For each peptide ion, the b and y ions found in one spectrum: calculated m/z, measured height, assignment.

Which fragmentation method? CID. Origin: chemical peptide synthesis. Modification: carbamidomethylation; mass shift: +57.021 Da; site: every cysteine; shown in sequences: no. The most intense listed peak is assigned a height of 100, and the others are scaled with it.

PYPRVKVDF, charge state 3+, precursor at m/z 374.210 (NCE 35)
(166.086 m/z, 16) "y1+"
(261.123 m/z, 17) "b2+"
(281.113 m/z, 4) "y2+"
(304.176 m/z, 5) "y5++"
(420.758 m/z, 7) "b7++"
(430.753 m/z, 100) "y7++"
(478.272 m/z, 22) "b8++"
(512.285 m/z, 41) "y8++"

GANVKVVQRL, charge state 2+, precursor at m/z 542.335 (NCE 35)
(243.109 m/z, 21) "b3+"
(285.174 m/z, 1) "b6++"
(288.203 m/z, 5) "y2+"
(342.177 m/z, 19) "b4+"
(371.750 m/z, 11) "y6++"
(398.737 m/z, 2) "b8++"
(416.262 m/z, 15) "y3+"
(421.285 m/z, 7) "y7++"
(470.272 m/z, 4) "b5+"
(476.788 m/z, 30) "b9++"
(478.306 m/z, 25) "y8++"
(513.825 m/z, 9) "y9++"
(515.330 m/z, 53) "y4+"
(569.341 m/z, 17) "b6+"
(614.398 m/z, 100) "y5+"
(668.409 m/z, 7) "b7+"
(742.493 m/z, 91) "y6+"
(796.468 m/z, 3) "b8+"
(841.562 m/z, 10) "y7+"
(955.605 m/z, 2) "y8+"

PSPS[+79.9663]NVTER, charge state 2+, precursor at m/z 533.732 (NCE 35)
(175.119 m/z, 2) "y1+"
(185.092 m/z, 3) "b2+"
(393.163 m/z, 13) "y6++"
(405.209 m/z, 3) "y3+"
(441.689 m/z, 31) "y7++"
(485.206 m/z, 100) "y8++"
(504.278 m/z, 2) "y4+"
(618.321 m/z, 2) "y5+"
(662.255 m/z, 1) "b6+"
(785.319 m/z, 4) "y6+"
(882.372 m/z, 7) "y7+"

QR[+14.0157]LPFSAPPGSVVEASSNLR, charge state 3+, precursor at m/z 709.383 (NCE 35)
(288.203 m/z, 5) "y2+"
(402.246 m/z, 11) "y3+"
(407.732 m/z, 8) "b7++"
(412.267 m/z, 2) "b3+"
(438.233 m/z, 7) "y8++"
(456.259 m/z, 20) "b8++"
(487.767 m/z, 1) "y9++"
(489.278 m/z, 22) "y4+"
(504.785 m/z, 4) "b9++"
(533.296 m/z, 7) "b10++"
(559.794 m/z, 3) "y11++"
(576.310 m/z, 40) "y5+"
(576.812 m/z, 20) "b11++"
(608.320 m/z, 6) "y12++"
(626.346 m/z, 43) "b12++"
(647.347 m/z, 27) "y6+"
(656.388 m/z, 83) "b5+"
(675.880 m/z, 25) "b13++"
(692.365 m/z, 14) "y14++"
(735.881 m/z, 2) "y15++"
(740.401 m/z, 36) "b14++"
(743.420 m/z, 5) "b6+"
(776.390 m/z, 100) "y7+"
(809.415 m/z, 1) "y16++"
(814.457 m/z, 78) "b7+"
(819.436 m/z, 35) "b16++"
(857.942 m/z, 5) "y17++"
(862.952 m/z, 8) "b17++"
(875.458 m/z, 52) "y8+"
(911.510 m/z, 6) "b8+"
(914.484 m/z, 3) "y18++"
(919.973 m/z, 15) "b18++"
(974.527 m/z, 8) "y9+"
(976.515 m/z, 13) "b19++"
(999.542 m/z, 1) "y19++"
(1061.559 m/z, 3) "y10+"
(1065.584 m/z, 1) "b10+"
(1118.580 m/z, 1) "y11+"
(1152.616 m/z, 2) "b11+"
(1215.633 m/z, 9) "y12+"
(1251.684 m/z, 4) "b12+"
(1312.686 m/z, 4) "y13+"

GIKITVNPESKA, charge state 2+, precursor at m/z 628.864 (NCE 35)
(218.150 m/z, 2) "y2+"
(299.208 m/z, 8) "b3+"
(305.182 m/z, 11) "y3+"
(372.698 m/z, 1) "y7++"
(412.292 m/z, 48) "b4+"
(434.225 m/z, 3) "y4+"
(476.777 m/z, 1) "b9++"
(479.764 m/z, 2) "y9++"
(513.340 m/z, 16) "b5+"
(520.293 m/z, 4) "b10++"
(531.277 m/z, 37) "y5+"
(543.811 m/z, 84) "y10++"
(584.340 m/z, 40) "b11++"
(600.353 m/z, 11) "y11++"
(612.408 m/z, 39) "b6+"
(645.320 m/z, 26) "y6+"
(726.451 m/z, 19) "b7+"
(744.389 m/z, 25) "y7+"
(823.504 m/z, 2) "b8+"
(845.436 m/z, 100) "y8+"
(952.546 m/z, 24) "b9+"
(958.520 m/z, 70) "y9+"
(1039.578 m/z, 18) "b10+"
(1086.615 m/z, 5) "y10+"

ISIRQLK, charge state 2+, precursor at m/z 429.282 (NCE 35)
(147.113 m/z, 17) "y1+"
(201.123 m/z, 11) "b2+"
(260.197 m/z, 6) "y2+"
(272.682 m/z, 2) "y4++"
(299.687 m/z, 9) "b5++"
(329.224 m/z, 21) "y5++"
(356.229 m/z, 4) "b6++"
(372.740 m/z, 100) "y6++"
(388.255 m/z, 7) "y3+"
(470.309 m/z, 8) "b4+"
(544.357 m/z, 18) "y4+"
(598.367 m/z, 27) "b5+"
(657.441 m/z, 35) "y5+"
(711.451 m/z, 83) "b6+"
(744.473 m/z, 45) "y6+"

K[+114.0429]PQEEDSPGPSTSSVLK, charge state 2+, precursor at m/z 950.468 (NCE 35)
(340.198 m/z, 18) "b2+"
(359.265 m/z, 2) "y3+"
(446.297 m/z, 6) "y4+"
(468.257 m/z, 11) "b3+"
(486.772 m/z, 2) "y10++"
(533.329 m/z, 9) "y5+"
(541.741 m/z, 1) "b9++"
(597.299 m/z, 14) "b4+"
(634.377 m/z, 9) "y6+"
(684.307 m/z, 2) "b12++"
(721.409 m/z, 3) "y7+"
(726.342 m/z, 18) "b5+"
(727.823 m/z, 10) "b13++"
(771.339 m/z, 11) "b14++"
(780.873 m/z, 8) "y15++"
(818.462 m/z, 18) "y8+"
(820.874 m/z, 11) "b15++"
(829.399 m/z, 27) "y16++"
(841.369 m/z, 77) "b6+"
(875.483 m/z, 23) "y9+"
(877.416 m/z, 8) "b16++"
(928.401 m/z, 57) "b7+"
(972.536 m/z, 96) "y10+"
(1025.453 m/z, 5) "b8+"
(1059.568 m/z, 100) "y11+"
(1082.475 m/z, 10) "b9+"
(1174.595 m/z, 29) "y12+"
(1179.528 m/z, 1) "b10+"
(1266.560 m/z, 5) "b11+"
(1303.638 m/z, 26) "y13+"
(1367.607 m/z, 6) "b12+"
(1432.680 m/z, 24) "y14+"
(1454.639 m/z, 4) "b13+"
(1541.671 m/z, 3) "b14+"
(1560.739 m/z, 18) "y15+"
(1640.740 m/z, 11) "b15+"
(1657.792 m/z, 9) "y16+"
(1753.824 m/z, 4) "b16+"